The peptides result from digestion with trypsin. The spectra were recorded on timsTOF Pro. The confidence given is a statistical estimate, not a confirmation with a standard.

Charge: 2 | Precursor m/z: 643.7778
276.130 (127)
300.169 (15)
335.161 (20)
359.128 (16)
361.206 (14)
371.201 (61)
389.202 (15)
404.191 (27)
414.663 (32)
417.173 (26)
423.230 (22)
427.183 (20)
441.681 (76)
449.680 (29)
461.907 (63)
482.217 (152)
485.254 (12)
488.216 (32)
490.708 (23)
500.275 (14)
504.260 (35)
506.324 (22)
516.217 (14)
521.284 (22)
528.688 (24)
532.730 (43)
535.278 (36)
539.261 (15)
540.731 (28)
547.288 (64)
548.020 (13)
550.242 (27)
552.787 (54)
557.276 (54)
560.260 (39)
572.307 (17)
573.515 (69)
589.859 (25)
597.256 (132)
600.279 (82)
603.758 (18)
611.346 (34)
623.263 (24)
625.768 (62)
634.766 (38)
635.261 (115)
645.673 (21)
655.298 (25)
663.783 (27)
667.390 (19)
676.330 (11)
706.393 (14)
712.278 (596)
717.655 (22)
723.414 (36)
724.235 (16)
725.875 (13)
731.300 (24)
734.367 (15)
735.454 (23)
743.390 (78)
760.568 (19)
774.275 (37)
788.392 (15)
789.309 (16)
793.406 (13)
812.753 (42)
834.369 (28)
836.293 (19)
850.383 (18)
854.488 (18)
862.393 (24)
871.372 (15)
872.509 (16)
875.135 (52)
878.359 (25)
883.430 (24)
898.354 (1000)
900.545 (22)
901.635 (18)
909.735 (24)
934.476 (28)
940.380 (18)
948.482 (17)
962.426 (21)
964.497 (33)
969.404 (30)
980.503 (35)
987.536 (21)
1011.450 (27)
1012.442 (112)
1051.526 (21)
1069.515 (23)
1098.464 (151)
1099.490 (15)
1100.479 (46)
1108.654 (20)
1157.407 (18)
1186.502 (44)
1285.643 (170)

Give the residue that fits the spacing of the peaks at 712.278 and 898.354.
The match is tryptophan (W): gap 186.076, residue mass 186.079.

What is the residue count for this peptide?
The peptide is 10 residues long.

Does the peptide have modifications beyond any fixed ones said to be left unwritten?
Yes, it carries carbamidomethylation on C9.

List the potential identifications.
TSSIWDDFC[Carbamidomethyl]R [almost certain, 99%]

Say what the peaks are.
300.169 -> int. IW, 361.206 -> a4, 389.202 -> b4, 449.680 -> y6(2+), 482.217 -> y3, 540.731 -> y8-H2O(2+), 557.276 -> b5-H2O, 597.256 -> y4, 634.766 -> parent-H2O(2+), 635.261 -> parent-NH3(2+), 712.278 -> y5, 898.354 -> y6, 1011.450 -> y7, 1098.464 -> y8

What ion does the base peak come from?
That peak, m/z 898.354, is y6: the last 6 residues (WDDFCR), charge 1+.

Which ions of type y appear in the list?
y3, y4, y5, y6, y7 and y8.

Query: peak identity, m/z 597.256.
The ion y4 gives the peak at m/z 597.256; it corresponds to the last 4 residues (DFCR), charge 1+.

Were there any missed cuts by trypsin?
None were missed.